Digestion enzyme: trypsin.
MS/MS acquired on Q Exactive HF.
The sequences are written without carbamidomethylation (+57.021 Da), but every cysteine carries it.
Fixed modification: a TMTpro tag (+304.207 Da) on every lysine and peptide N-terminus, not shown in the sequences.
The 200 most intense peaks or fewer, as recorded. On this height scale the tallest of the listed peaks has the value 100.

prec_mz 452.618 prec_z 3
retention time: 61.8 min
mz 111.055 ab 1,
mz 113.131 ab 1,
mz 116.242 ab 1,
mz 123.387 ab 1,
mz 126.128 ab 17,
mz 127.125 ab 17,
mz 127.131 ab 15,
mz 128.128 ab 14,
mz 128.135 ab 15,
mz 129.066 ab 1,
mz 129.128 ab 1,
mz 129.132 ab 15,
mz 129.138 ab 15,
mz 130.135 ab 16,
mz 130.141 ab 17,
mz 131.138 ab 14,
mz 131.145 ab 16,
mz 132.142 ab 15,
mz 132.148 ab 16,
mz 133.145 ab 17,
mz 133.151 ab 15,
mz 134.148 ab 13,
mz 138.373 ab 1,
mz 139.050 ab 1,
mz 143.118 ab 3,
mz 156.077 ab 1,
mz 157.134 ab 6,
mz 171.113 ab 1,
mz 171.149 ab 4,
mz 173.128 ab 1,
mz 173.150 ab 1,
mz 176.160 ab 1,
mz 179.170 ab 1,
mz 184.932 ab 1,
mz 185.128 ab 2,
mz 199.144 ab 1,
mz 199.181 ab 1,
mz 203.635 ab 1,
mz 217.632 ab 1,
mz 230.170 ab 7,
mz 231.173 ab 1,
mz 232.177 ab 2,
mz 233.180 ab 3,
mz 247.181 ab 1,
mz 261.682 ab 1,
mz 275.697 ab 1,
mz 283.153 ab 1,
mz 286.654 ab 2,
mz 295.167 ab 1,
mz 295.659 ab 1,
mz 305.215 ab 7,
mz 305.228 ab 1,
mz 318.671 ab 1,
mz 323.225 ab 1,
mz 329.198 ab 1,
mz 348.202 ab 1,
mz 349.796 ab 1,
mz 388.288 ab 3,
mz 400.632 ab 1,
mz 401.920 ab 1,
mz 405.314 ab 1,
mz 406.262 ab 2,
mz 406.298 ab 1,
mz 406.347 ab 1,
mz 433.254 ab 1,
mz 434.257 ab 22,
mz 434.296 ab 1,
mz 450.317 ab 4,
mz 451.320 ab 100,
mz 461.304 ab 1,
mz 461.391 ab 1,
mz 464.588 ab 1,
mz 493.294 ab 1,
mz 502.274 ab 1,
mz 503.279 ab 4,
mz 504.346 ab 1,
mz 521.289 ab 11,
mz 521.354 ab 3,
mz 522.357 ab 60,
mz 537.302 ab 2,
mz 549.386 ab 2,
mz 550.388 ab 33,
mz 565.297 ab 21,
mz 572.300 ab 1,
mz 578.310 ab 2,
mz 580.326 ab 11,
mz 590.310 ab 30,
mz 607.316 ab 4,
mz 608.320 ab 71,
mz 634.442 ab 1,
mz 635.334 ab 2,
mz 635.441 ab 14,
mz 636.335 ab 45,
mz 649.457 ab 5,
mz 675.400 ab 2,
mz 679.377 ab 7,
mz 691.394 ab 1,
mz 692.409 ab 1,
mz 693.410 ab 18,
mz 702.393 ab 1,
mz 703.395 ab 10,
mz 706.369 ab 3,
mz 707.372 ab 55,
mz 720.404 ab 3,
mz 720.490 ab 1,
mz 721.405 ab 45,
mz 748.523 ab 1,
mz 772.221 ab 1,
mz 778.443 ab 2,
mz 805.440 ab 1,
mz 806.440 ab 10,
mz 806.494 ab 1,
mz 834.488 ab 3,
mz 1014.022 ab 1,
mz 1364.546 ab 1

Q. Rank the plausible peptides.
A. ESSILAK
Match confidence: 98%

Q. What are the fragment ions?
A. 126.128 [reporter], 127.125 [reporter], 127.131 [reporter], 128.128 [reporter], 128.135 [reporter], 129.128 [reporter], 129.132 [reporter], 129.138 [reporter], 130.135 [reporter], 130.141 [reporter], 131.138 [reporter], 131.145 [reporter], 132.142 [reporter], 132.148 [reporter], 133.145 [reporter], 133.151 [reporter], 134.148 [reporter], 157.134 [internal LA-CO], 185.128 [internal LA], 261.682 [y2++], 305.215 [cleaved tag], 406.262 [a1+], 434.257 [b1+], 434.296 [y1-NH3+], 493.294 [a2+], 503.279 [b2-H2O+], 504.346 [y2-H2O+], 521.289 [b2+], 522.357 [y2+], 580.326 [a3+], 590.310 [b3-H2O+], 608.320 [b3+], 635.441 [y3+], 693.410 [a4+], 703.395 [b4-H2O+], 721.405 [b4+], 748.523 [y4+], 806.494 [a5+], 834.488 [b5+]

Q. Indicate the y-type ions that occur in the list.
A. y2, y3 and y4.

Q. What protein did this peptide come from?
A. AP-2 complex subunit alpha-2 (Ap2a2, P18484), residues 608 to 614; it is shared, with other genes numbering 1.